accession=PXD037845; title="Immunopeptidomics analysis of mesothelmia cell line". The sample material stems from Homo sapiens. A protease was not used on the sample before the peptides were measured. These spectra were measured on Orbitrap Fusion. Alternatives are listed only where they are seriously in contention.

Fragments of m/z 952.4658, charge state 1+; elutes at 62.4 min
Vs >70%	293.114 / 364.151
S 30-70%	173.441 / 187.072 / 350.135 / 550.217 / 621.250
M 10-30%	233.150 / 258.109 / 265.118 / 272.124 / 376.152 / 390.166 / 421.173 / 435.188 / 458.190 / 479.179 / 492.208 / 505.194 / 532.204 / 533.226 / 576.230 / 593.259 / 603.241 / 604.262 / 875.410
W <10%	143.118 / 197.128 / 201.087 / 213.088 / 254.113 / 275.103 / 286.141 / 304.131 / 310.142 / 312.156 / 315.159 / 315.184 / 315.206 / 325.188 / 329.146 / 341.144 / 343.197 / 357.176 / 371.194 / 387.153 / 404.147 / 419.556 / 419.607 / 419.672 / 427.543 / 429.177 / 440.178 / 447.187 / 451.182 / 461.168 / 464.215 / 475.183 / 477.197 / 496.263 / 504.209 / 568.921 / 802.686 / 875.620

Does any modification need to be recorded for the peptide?
None.

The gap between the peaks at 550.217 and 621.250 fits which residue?
The interval measures 71.033 and matches alanine (A), residue mass 71.037.

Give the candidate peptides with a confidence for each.
  GEYEAAVTL, 0.99

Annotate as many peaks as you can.
233.15 (y2), 187.07 (b2), 350.14 (b3), 479.18 (b4), 550.22 (b5), 621.25 (b6), 461.17 (b4-18), 532.20 (b5-18), 603.24 (b6-18), 451.18 (a4), 593.26 (a6), 254.11 (EAA-18 internal), 272.12 (EAA internal), 343.20 (AAVT internal), 364.15 (YEA internal), 371.19 (EAAV internal), 435.19 (YEAA internal)

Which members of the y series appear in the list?
y2.

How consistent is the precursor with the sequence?
Since the calculated m/z is 952.4622, the error works out to +3.8 ppm.